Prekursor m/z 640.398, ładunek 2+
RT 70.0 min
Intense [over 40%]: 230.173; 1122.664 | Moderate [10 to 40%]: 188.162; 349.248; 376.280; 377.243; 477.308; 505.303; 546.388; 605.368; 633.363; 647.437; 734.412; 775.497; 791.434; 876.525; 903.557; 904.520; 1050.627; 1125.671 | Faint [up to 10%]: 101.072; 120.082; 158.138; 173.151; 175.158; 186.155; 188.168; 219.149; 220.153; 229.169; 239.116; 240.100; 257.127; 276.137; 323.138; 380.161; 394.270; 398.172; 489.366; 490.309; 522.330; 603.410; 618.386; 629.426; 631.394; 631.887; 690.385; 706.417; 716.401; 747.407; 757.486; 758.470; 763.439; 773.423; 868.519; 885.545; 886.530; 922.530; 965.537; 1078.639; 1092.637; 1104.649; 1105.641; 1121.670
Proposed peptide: (+229.16)-FQQTGIK(+229.16)
P(correct): 0.99
Other candidates: none
Modified residues: a TMT 6/10/11-plex tag on the N-terminus and a TMT 6/10/11-plex tag on K7
Molecular formula: C53[13C]8H100N12[15N]2O15
Monoisotopic mass: 1278.7702 Da
Backbone bonds with an ion: 6 of 6
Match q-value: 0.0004
Species: Desulfitobacterium hafniense
Neutral mass: 1278.781 Da
Order taken from the database: none
Marked peaks: 101.072 is immonium Q | 120.082 is immonium F | 230.173 is tag ion | 257.127 is internal QQ | 349.248 is a1+ | 376.280 is y1+ | 377.243 is b1+ | 477.308 is a2+ | 489.366 is y2+ | 505.303 is b2+ | 546.388 is y3+ | 605.368 is a3+ | 629.426 is y4-H2O+ | 631.394 is prec-H2O++ | 631.887 is prec-NH3++ | 633.363 is b3+ | 647.437 is y4+ | 706.417 is a4+ | 716.401 is b4-H2O+ | 734.412 is b4+ | 757.486 is y5-H2O+ | 758.470 is y5-NH3+ | 763.439 is a5+ | 773.423 is b5-H2O+ | 775.497 is y5+ | 791.434 is b5+ | 876.525 is a6+ | 885.545 is y6-H2O+ | 886.530 is y6-NH3+ | 903.557 is y6+ | 904.520 is b6+

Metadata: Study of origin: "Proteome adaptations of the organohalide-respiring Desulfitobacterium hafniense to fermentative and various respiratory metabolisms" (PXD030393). Organism(s): Desulfitobacterium hafniense DCB-2. Experimental condition: strain: DCB-2; material: cells; extract: OFF-Gel peptide fraction; fraction: 12. Proteins were subjected to digestion with trypsin. MS2 spectra: HCD, acquired on Orbitrap Fusion Lumos.